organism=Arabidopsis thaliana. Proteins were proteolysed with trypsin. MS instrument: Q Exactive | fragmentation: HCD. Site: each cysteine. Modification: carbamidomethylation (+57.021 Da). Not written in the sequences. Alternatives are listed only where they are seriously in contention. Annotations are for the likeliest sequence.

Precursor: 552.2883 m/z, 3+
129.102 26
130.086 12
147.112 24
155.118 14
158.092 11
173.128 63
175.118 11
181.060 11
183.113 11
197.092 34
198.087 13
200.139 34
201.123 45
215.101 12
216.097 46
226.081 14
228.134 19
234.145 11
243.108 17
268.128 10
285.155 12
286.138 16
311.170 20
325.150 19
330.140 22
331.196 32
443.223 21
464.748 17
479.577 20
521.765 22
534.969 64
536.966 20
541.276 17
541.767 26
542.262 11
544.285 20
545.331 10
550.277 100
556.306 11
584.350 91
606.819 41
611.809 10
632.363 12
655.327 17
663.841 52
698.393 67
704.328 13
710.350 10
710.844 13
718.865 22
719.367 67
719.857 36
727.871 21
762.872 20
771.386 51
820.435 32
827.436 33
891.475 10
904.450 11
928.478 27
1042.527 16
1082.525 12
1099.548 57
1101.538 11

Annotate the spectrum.
147.11: y1 | 234.15: y2 | 331.20: y3 | 584.35: y5 | 698.39: y6 | 827.44: y7 | 928.48: y8 | 464.75: y8(2+) | 1042.53: y9 | 521.77: y9(2+) | 1099.55: y10 | 550.28: y10(2+) | 606.82: y11(2+) | 663.84: y12(2+) | 727.87: y13(2+) | 771.39: y14(2+) | 201.12: b2 | 443.22: b4 | 556.31: b5 | 129.10: y1-H2O | 130.09: y1-NH3 | 1082.53: y10-NH3 | 541.28: y10-H2O(2+) | 541.77: y10-NH3(2+) | 655.33: y12-NH3(2+) | 718.87: y13-H2O(2+) | 762.87: y14-NH3(2+) | 183.11: b2-H2O | 311.17: b3-H2O | 710.35: b7-NH3 | 173.13: a2 | 198.09: internal SQ-H2O | 200.14: internal NL-CO | 216.10: internal SQ | 228.13: internal NL | 243.11: internal QN | 285.16: internal NLG | 330.14: internal SQN

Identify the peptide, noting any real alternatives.
LSQNLGNTENPRPSK (0.99)

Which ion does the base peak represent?
The peak at m/z 550.277 belongs to y10(2+), i.e. the last 10 residues (GNTENPRPSK), charge 2+.

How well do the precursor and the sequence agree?
Expected m/z 552.2884; deviation -0.2 ppm.